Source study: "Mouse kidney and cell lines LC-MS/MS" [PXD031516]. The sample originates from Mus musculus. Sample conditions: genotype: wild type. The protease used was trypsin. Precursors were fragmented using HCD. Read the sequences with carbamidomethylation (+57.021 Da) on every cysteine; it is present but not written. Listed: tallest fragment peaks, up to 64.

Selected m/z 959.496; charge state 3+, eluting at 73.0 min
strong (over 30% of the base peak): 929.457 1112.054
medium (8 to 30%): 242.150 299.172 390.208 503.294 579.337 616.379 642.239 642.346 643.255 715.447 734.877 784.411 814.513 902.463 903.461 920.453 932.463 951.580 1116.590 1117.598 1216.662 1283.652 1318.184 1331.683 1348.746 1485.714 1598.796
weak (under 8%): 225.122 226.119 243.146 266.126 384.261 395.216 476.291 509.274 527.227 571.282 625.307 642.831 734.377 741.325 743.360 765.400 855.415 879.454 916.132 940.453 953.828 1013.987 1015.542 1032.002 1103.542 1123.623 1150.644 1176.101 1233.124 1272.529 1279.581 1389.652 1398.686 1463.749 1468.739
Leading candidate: LQGLNKPVYHQLSDCGDHVVIINTR
ID confidence: 90%
Also possible: none
Calculated monoisotopic mass: 2875.4763 Da
Bond coverage: 19 of 24
Source protein: Large ribosomal subunit protein uL13m (Mrpl13, Q9D1P0)
Position in protein: 39-63
Measured neutral mass: 2875.466 Da
What each peak is: 225.12 b2-NH3, 242.15 b2, 243.15 y4-H2O++, 266.13 HQ internal, 299.17 b3, 390.21 y3, 476.29 y8++, 503.29 y4, 509.27 b5-NH3, 616.38 y5, 625.31 PVYHQ internal, 715.45 y6, 743.36 y13++, 814.51 y7, 855.42 y15-NH3++, 932.46 y16++, 951.58 y8, 953.83 precursor-NH3+++, 1013.99 y17++, 1032.00 b18++, 1103.54 y19-NH3++, 1112.05 y19++, 1123.62 y10, 1150.64 b10, 1176.10 y20++, 1233.12 y21++, 1283.65 y11, 1318.18 y23++, 1398.69 y12, 1485.71 y13, 1598.80 y14